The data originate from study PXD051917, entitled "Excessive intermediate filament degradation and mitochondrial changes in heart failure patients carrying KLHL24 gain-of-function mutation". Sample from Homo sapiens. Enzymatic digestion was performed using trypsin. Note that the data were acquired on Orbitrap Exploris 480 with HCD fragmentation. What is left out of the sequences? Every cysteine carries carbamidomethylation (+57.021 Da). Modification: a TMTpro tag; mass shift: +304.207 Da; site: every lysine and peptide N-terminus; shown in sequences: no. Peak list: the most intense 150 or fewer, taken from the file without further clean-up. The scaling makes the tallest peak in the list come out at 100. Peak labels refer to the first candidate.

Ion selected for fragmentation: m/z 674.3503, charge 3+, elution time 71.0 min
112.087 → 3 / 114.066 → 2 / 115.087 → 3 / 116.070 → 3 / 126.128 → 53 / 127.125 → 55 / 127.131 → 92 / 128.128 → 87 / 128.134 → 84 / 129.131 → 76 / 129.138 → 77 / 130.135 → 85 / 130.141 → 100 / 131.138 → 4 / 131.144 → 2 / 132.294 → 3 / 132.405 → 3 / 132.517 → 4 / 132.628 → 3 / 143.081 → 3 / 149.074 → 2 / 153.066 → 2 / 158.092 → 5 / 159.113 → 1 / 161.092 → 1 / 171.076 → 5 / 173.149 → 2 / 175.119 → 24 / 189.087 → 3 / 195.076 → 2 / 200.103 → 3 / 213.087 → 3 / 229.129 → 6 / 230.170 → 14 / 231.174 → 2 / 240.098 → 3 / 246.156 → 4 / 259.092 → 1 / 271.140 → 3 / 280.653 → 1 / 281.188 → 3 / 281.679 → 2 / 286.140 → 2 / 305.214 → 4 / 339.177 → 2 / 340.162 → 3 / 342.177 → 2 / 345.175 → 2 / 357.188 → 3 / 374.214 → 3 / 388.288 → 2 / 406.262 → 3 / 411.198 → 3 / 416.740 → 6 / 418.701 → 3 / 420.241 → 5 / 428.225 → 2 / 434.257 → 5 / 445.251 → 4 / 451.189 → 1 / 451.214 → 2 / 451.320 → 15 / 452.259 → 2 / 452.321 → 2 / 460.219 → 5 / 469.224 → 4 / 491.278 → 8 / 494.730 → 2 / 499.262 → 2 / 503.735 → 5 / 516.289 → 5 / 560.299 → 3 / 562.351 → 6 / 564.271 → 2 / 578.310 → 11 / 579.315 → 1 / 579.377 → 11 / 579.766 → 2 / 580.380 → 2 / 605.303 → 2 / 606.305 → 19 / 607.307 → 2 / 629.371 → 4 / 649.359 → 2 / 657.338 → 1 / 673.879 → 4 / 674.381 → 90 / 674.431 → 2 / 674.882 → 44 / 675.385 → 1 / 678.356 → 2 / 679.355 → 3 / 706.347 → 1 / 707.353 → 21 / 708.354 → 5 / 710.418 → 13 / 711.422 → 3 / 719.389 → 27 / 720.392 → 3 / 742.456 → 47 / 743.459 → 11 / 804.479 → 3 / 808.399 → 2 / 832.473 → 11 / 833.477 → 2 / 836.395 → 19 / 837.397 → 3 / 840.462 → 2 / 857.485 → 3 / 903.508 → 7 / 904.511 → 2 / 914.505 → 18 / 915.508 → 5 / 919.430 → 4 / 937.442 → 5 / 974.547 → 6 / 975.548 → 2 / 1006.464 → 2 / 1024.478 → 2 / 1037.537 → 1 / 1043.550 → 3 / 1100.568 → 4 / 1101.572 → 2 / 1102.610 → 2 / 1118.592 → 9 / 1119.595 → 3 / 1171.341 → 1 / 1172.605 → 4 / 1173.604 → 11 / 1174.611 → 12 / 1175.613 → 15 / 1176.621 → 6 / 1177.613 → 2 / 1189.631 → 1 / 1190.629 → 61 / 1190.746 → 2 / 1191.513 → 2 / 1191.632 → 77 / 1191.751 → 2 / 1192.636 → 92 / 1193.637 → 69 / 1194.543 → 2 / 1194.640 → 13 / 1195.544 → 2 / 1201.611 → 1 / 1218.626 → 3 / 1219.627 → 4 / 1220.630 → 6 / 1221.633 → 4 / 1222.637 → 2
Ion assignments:
reporter: 126.128
reporter: 127.125
reporter: 127.131
reporter: 128.128
reporter: 128.134
reporter: 129.131
reporter: 129.138
reporter: 130.135
reporter: 130.141
reporter: 131.138
reporter: 131.144
y2-NH3++: 281.679
intact tag: 305.214
b1: 420.241
y1: 451.320
y1 isotope: 452.321
b2: 491.278
b3-H2O: 560.299
y2-NH3: 562.351
b3: 578.310
b3 isotope: 579.315
y2: 579.377
y2 isotope: 580.380
a4: 679.355
b4: 707.353
b4 isotope: 708.354
y3: 710.418
y3 isotope: 711.422
a5: 808.399
b5: 836.395
b5 isotope: 837.397
b6-H2O: 919.430
b6: 937.442
b7-H2O: 1006.464
b7: 1024.478
b9-H2O: 1194.543
b9-H2O isotope: 1195.544
Rank 1: DASEETSTSVMQK, 0.99
Chemical formula: C71[13C]14H143N17[15N]4O32S
Share of listed intensity explained: 48%
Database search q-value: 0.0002
Source protein: Nonsense-mediated mRNA decay factor SMG9 (SMG9, Q9H0W8)
Taxon: Homo sapiens
Measured neutral mass: 2020.029 Da
Order taken from the database: T8-V10
Probable second peptide in the scan: EGDLIAAQAR, charge 2, m/z 674.38; its peaks: y1 175.119, y2 246.156, y3 374.214, y4 445.251, y5 516.289, b3 606.305, y6 629.371, b4 719.389, y7 742.456, b5 832.473, y8 857.485, b6 903.508, y9 914.505, b7 974.547, b8 1102.610